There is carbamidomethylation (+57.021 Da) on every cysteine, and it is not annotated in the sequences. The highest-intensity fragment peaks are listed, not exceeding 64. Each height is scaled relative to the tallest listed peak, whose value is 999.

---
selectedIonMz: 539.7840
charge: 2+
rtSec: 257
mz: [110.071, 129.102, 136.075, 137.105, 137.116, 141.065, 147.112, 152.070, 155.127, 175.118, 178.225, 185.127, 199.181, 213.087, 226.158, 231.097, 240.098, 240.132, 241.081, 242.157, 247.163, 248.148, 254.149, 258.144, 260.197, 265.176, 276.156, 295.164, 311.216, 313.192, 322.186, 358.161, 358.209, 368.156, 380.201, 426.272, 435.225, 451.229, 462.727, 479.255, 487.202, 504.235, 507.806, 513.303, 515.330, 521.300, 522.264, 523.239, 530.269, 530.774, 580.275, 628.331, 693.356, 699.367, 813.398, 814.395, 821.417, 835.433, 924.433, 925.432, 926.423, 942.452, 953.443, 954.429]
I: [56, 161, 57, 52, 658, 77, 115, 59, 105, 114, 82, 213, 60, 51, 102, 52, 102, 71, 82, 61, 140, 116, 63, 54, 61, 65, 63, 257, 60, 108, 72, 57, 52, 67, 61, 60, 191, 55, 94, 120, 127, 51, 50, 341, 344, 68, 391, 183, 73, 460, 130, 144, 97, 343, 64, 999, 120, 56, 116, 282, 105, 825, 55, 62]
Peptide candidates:
- K(+8.01)QDADSLQR(+10.01) - very strong, 99%
Formula: C30[13C]12H73N9[15N]6O17
Share of listed intensity explained: 43%
Bond coverage: 7 of 8
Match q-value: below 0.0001
From protein: Farnesyl pyrophosphate synthase (FDPS, P14324)
Location: 142-150
Organism: Homo sapiens
Ions assigned: 185.127: y1, 426.272: y3, 513.303: y4, 628.331: y5, 699.367: y6, 814.395: y7, 942.452: y8, 265.176: b2, 380.201: b3, 925.432: y8-NH3, 462.727: y8-H2O^2, 247.163: b2-H2O, 248.148: b2-NH3, 530.774: prec-H2O^2

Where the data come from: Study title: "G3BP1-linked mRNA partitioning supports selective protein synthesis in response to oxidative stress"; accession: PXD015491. This one is from Homo sapiens. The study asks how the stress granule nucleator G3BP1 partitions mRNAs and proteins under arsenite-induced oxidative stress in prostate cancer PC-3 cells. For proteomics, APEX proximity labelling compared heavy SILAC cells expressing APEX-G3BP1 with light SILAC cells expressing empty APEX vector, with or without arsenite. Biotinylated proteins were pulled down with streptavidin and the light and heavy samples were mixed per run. Sample details: strain: PC-3; material: cells; extract: streptavidin pull-down of APEX-biotinylated proteins; silac mix: light empty-vector APEX control and heavy APEX-G3BP1. Enzyme: trypsin. The instrument in this experiment was Orbitrap Fusion Lumos; ions were fragmented by HCD.